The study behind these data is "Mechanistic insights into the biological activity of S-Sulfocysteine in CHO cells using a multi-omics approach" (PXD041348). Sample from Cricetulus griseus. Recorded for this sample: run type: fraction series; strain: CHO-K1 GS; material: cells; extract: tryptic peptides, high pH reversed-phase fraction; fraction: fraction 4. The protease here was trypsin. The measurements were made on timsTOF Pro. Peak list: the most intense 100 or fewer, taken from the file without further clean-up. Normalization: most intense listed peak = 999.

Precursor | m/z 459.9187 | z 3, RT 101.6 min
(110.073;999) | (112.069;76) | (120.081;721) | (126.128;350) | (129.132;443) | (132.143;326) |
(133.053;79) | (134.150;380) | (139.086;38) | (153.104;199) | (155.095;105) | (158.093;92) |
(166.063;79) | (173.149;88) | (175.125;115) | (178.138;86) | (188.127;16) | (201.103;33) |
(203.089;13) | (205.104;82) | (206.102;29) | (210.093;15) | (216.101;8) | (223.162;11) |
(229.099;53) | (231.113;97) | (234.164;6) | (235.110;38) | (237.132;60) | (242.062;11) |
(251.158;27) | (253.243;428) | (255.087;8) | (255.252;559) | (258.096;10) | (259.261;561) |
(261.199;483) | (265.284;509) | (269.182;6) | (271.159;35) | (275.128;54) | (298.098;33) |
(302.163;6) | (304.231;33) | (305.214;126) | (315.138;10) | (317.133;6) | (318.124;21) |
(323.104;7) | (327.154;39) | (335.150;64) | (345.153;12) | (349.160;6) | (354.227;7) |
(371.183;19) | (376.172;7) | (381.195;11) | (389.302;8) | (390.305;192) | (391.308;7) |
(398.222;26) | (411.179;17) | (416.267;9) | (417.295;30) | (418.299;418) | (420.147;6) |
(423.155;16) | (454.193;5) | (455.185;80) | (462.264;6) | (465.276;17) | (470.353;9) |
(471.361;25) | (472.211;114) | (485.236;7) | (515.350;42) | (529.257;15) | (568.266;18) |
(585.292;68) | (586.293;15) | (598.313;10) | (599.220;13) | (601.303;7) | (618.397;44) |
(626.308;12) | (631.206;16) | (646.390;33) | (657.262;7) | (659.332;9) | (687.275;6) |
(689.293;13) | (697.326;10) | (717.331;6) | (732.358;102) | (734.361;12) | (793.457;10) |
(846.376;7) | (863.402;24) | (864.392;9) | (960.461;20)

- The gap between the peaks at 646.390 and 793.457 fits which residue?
  The distance between the peaks is 147.067, which fits the residue mass of phenylalanine (F), 147.068.

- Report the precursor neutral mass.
  (m/z − 1.00728) × 3 = 1376.734 Da.

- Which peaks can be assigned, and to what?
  {"110.073": "imm(H)", "120.081": "imm(F)", "126.128": "reporter ion", "129.132": "reporter ion", "132.143": "reporter ion", "134.150": "reporter ion", "158.093": "y1-NH3", "229.099": "int PM", "298.098": "int HC[+57.0215]", "305.214": "whole tag", "318.124": "y2-NH3", "335.150": "y2", "376.172": "int PMF", "390.305": "a1", "391.308": "a1+i", "398.222": "int FLH", "411.179": "int LHC[+57.0215]", "418.299": "b1", "455.185": "y3-NH3", "472.211": "y3", "515.350": "b2", "529.257": "int MFLH", "568.266": "y4-NH3", "585.292": "y4", "586.293": "y4+i", "618.397": "a3", "626.308": "int PMFLH", "646.390": "b3", "732.358": "y5", "793.457": "b4", "846.376": "y6-NH3", "863.402": "y6", "960.461": "y7"}

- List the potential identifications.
  [+304.2071]-LPMFLHC[+57.0215]R
Probability correct: 99%